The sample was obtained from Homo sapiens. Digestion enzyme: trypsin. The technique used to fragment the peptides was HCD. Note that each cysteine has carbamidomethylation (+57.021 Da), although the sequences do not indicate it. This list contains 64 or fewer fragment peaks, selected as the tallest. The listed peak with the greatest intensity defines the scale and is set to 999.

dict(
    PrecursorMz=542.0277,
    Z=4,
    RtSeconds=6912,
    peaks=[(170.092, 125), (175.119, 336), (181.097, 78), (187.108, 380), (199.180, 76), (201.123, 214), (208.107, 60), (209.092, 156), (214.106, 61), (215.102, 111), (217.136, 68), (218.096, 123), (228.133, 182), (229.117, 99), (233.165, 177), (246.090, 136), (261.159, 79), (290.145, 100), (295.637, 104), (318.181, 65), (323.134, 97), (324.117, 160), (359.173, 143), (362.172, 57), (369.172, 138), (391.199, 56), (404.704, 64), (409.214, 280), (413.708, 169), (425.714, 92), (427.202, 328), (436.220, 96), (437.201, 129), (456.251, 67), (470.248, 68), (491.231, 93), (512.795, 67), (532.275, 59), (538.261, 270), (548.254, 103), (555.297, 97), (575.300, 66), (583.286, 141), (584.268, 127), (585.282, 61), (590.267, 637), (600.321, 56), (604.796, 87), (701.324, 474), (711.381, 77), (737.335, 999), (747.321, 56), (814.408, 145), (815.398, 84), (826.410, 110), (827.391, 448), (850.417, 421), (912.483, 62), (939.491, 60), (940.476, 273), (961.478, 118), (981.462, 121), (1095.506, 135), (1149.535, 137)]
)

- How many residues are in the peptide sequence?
  Its length is 17 residues.

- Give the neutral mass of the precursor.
  2164.082 Da, i.e. (m/z − 1.00728) × 4.

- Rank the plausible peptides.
  QPDLFKDIINMLFYHDR 99%

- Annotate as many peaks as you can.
  - 175.119: y1
- 201.123: int. DL-28
- 208.107: b2-18
- 209.092: b2-17
- 214.106: y3^2
- 218.096: int. NM-28
- 228.133: int. IN
- 229.117: int. DL
- 233.165: int. LF-28
- 246.090: int. NM
- 261.159: int. LF
- 290.145: y2
- 295.637: y4^2
- 323.134: b3-18
- 324.117: b3-17
- 359.173: int. INM
- 369.172: y5^2
- 391.199: int. FKD
- 413.708: b7-18^2
- 425.714: y6^2
- 427.202: y3
- 436.220: b4-18
- 437.201: b4-17
- 470.248: b8-18^2
- 491.231: y7^2
- 548.254: y8^2
- 583.286: b5-18
- 584.268: b5-17
- 590.267: y4
- 604.796: y9^2
- 711.381: b6-18
- 737.335: y5
- 826.410: b7-18
- 827.391: b7-17
- 850.417: y6
- 939.491: b8-18
- 940.476: b8-17
- 961.478: y15-18^2
- 981.462: y7
- 1095.506: y8

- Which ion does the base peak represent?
  The ion observed at m/z 737.335 is y5. It represents the last 5 residues (FYHDR), charge 1+.

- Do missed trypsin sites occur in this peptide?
  Missed after K6; count 1.

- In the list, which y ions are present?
  y1, y2, y3, y4, y5, y6, y7, y8 and y9.

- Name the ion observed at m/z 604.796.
  What appears at m/z 604.796 is y9^2, namely the last 9 residues (INMLFYHDR), charge 2+.